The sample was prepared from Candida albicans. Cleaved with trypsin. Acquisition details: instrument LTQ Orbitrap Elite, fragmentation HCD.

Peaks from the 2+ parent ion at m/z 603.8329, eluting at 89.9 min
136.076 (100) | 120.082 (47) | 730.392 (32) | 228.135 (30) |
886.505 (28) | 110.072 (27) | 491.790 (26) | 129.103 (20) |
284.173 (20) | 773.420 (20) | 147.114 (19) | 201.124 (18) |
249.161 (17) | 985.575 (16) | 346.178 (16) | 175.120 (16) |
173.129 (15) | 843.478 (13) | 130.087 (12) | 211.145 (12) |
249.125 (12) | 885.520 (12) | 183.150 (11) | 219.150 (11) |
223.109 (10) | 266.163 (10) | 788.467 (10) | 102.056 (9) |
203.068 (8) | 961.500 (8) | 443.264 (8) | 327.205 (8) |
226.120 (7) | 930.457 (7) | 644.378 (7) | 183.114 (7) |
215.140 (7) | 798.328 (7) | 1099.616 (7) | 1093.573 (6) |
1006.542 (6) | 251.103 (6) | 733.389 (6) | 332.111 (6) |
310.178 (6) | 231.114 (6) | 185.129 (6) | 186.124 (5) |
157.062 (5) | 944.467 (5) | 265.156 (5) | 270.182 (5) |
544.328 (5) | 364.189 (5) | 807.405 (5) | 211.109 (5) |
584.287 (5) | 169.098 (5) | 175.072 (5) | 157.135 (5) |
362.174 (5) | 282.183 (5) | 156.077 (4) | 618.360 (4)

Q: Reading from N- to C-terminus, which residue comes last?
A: Lysine, i.e. K.

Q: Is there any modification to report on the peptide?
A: Modifications to report: none.

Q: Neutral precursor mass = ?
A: 1205.651 Da = 2 × (m/z − 1.00728).

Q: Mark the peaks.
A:
102.056	E immonium
110.072	H immonium
120.082	F immonium
129.103	y1-H2O+
130.087	y1-NH3+
136.076	Y immonium
147.114	y1+
173.129	a2+
183.114	b2-H2O+
201.124	b2+
223.109	int(SY-CO)
251.103	int(SY)
266.163	y2-H2O+
284.173	y2+
346.178	b3-H2O+
364.189	b3+
544.328	y4+
730.392	y6+
843.478	y7+
1006.542	y8+
1093.573	y9+

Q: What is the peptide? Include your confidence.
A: LSYIGEFLHK (prob. 0.99)

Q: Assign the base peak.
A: The signal at m/z 136.076 corresponds to Y immonium, namely the immonium ion of tyrosine.

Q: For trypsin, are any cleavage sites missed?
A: Zero.

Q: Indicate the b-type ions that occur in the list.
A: b2 and b3.